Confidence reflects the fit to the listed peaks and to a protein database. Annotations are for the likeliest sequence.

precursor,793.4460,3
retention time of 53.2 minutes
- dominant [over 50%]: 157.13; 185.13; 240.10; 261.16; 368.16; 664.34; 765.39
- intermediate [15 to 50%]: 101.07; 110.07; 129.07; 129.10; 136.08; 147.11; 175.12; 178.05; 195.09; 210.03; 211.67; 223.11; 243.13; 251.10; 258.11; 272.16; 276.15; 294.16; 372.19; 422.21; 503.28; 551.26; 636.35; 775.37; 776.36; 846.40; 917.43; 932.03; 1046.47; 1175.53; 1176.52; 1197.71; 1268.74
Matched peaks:
101.07: immonium Q
175.12: y1
240.10: b2-H2O
258.11: b2
368.16: b3-H2O
932.03: y15-NH3(2+)
1197.71: y9
1268.74: y10
What it could be:
* EQQLQQELLALK[Formyl]QKQQIQR [25%]
* EQQLQQELLALKQK[Formyl]QQIQR [15%]
The site of the modification is ambiguous.
Observed mass: 2377.316 Da

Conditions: The material is from Homo sapiens. Sample details: strain: SK-LMS-1; material: cell lysate; genotype: HDAC4-GFP expression; treatment: HDAC4-GFP pull-down (GFP-Trap beads); extract: immunoprecipitate, in-gel trypsin digest; method: nano LC-MS/MS, Top20 data-dependent acquisition. Proteolysis was carried out with trypsin. The fragments were produced by HCD.